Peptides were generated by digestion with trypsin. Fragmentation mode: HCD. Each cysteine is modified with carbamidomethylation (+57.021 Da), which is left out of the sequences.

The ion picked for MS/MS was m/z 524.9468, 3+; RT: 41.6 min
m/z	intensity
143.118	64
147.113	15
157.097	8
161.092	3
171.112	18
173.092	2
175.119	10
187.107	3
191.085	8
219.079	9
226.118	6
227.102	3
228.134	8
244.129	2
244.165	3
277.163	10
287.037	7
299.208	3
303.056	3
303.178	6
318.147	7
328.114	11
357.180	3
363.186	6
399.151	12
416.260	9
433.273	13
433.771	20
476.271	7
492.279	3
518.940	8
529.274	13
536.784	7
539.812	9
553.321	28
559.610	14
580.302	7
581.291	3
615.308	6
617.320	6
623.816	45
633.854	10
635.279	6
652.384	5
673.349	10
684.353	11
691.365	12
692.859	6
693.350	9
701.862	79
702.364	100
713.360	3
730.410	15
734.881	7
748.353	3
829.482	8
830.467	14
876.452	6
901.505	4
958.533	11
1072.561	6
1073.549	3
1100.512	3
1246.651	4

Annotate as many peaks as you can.
y1 +K at 147.113; y3 +SE at 363.186; y4 +L at 476.271; y6 +PE at 702.364; y7 +K at 830.467; y8 +A at 901.505; y9 +G at 958.533; y10 +N at 1072.561; y10++ at 536.784; y11++ +S at 580.302; y12++ +S at 623.816; y13++ +V at 673.349; y14++ +G at 701.862; b2 +GI at 171.112; b3 +G at 228.134; b7 at 615.308; y3-H2O++ at 173.092; y6-H2O at 684.353; y14-H2O++ at 692.859; y14-NH3++ at 693.350; a2 at 143.118; prec-H2O+++ at 518.940; internal GV at 157.097; internal VS at 187.107; internal GVS-H2O at 226.118; internal PE at 227.102; internal GVS at 244.129

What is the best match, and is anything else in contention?
GIGVSSNGAKPELSEK (0.99)

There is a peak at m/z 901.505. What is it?
m/z 901.505 corresponds to y8, i.e. the last 8 residues (AKPELSEK), charge 1+.

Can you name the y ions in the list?
y1, y3, y4, y6, y7, y8, y9, y10, y11, y12, y13 and y14.

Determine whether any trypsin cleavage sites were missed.
Count: 0.